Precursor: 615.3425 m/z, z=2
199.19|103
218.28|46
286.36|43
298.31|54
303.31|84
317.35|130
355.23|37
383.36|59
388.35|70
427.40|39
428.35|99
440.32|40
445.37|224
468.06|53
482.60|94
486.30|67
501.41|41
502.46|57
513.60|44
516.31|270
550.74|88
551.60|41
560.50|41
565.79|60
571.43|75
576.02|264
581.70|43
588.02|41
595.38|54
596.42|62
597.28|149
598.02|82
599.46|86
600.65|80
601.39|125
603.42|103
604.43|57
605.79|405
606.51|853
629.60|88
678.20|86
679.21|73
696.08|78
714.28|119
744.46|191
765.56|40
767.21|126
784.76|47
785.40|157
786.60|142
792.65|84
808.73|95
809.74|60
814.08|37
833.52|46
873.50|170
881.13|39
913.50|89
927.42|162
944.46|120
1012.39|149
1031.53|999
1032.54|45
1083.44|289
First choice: VVSAEDIAQVAK [confident]
Modified residues: none
Monoisotopic mass: 1228.6663 Da
Explained intensity: 53%
Cleavages seen: 11 of 11
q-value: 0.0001
Precursor neutral mass: 1228.670 Da
Explained peaks:
ion	m/z
y(2)	218.28
y(3)	317.35
y(4)	445.37
y(5)	516.31
y(7)	744.46
y(8)	873.50
y(9)	944.46
y(10)	1031.53
y(11)++	565.79
b(2)	199.19
b(5)	486.30
b(6)	601.39
b(7)	714.28
b(8)	785.40
b(9)	913.50
b(11)	1083.44
y(4)-NH3 or y(8)-H2O++	428.35
precursor-H2O++	606.51
y(10) 13C	1032.54

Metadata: Species in the dataset: Bathymodiolus thermophilus and Bathymodiolus azoricus. Digested with trypsin. MS2 resolution: low (0.5 m/z tolerance).